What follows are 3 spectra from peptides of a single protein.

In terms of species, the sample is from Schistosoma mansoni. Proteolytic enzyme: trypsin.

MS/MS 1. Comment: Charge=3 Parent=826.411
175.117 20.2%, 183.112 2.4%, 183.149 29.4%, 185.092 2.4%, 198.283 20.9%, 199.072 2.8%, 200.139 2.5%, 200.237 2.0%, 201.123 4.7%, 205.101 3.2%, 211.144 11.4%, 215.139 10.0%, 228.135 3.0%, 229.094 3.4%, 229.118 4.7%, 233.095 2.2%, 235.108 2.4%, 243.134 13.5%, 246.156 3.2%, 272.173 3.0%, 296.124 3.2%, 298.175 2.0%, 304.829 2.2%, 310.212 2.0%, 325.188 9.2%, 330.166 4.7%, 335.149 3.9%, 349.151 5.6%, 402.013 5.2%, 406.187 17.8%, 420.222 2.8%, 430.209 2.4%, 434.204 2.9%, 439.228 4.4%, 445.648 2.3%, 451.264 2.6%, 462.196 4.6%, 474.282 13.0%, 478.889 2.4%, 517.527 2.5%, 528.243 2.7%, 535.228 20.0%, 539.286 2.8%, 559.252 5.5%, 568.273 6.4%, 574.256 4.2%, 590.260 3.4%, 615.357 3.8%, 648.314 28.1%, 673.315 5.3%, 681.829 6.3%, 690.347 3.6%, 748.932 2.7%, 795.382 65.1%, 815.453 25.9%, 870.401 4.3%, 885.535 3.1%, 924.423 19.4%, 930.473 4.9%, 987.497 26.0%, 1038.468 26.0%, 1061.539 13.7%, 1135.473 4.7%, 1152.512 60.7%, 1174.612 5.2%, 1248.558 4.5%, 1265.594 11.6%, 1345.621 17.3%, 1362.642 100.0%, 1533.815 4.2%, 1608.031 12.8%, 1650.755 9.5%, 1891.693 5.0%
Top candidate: LESFNVQSPIPLNNEFLEAC(cam)R (0.99)
Fragment annotation: y1 175.12, y2 335.15, y3 406.19, y4 535.23, y5 648.31, y6 795.38, y7 924.42, y8 1038.47, y9 1152.51, y10 1265.59, y11 1362.64, y11 2+ 681.83, b2 243.13, b3 330.17, b6 690.35, y10-NH3 1248.56, y11-NH3 1345.62, b5-NH3 574.26, b6-NH3 673.32, a2 215.14, internal-PI-CO 183.15, internal-SP 185.09, internal-VQ-CO 200.14, internal-PI 211.14, internal-VQ 228.14, internal-NN 229.09, internal-SF 235.11, internal-SPI 298.18, internal-PLN 325.19, internal-SFN 349.15, internal-PLNN 439.23, internal-PLNNE 568.27

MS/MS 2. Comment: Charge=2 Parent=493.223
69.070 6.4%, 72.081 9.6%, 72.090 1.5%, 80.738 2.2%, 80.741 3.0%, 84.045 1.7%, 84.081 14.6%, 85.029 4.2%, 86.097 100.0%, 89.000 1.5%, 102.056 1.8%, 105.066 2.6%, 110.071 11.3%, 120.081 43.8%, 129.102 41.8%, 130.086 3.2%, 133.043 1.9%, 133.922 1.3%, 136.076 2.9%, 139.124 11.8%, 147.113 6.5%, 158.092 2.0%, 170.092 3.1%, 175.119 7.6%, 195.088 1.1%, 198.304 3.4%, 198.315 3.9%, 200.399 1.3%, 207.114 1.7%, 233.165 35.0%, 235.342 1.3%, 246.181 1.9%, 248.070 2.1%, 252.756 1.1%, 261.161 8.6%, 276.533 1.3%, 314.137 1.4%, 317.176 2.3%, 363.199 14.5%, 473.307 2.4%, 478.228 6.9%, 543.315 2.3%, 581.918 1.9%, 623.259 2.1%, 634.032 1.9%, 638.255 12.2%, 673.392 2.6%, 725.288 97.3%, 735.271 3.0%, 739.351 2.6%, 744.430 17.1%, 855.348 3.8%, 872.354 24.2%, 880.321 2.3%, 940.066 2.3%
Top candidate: IFSC(cam)DSTR (0.99)
Fragment annotation: y1 175.12, y3 363.20, y4 478.23, y5 638.26, y6 725.29, y7 872.35, b2 261.16, b5 623.26, y1-NH3 158.09, a2 233.17, internal-SC(cam) 248.07, Imm-L/I 86.10, Imm-F 120.08, Imm-C(cam) 133.04

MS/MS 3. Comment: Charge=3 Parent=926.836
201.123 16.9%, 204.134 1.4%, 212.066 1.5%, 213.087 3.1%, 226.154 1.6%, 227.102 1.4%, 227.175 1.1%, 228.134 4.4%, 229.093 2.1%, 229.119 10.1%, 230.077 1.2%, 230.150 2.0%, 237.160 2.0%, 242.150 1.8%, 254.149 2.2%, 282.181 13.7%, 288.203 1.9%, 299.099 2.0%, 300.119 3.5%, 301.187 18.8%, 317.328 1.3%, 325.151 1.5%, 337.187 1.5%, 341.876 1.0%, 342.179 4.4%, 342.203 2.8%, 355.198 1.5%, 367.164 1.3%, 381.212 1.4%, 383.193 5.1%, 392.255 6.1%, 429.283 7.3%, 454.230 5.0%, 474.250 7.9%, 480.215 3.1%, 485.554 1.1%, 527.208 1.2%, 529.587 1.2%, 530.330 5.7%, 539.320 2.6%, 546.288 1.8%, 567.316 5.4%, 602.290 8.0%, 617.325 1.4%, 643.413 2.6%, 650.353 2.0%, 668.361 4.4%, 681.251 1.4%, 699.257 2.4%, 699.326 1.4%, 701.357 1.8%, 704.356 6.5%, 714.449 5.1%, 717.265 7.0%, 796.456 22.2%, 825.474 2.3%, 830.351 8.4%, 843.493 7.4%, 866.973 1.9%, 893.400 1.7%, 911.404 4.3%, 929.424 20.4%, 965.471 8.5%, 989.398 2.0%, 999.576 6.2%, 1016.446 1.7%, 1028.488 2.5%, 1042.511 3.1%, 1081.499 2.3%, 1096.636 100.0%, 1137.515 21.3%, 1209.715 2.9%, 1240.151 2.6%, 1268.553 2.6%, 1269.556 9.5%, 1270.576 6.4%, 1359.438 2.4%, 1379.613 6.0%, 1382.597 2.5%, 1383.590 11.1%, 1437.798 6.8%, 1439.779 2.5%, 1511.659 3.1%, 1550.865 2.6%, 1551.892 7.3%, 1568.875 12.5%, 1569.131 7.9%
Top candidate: VTVPDSSGTGDLVLNNLPGVEALTKPGK (0.99)
Fragment annotation: y2 204.13, y3 301.19, y4 429.28, y5 530.33, y6 643.41, y7 714.45, y8 843.49, y10 999.58, y11 1096.64, y12 1209.72, y14 1437.80, y16 2+ 825.47, y25 2+ 1240.15, b2 201.12, b11 1016.45, b3-H2O 282.18, internal-PGV 254.15, internal-PDS 300.12, internal-LNN 342.18, internal-PGVE 383.19, internal-PGVEA 454.23, internal-PGVEAL 567.32

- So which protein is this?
  Putative phospholipase A-2-activating protein (A0A3Q0KCV0).

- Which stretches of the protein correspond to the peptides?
  IFSCDSTR (319-326), VTVPDSSGTGDLVLNNLPGVEALTKPGK (345-372), LESFNVQSPIPLNNEFLEACR (542-562).

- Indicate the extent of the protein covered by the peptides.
  57/873 residues (7%).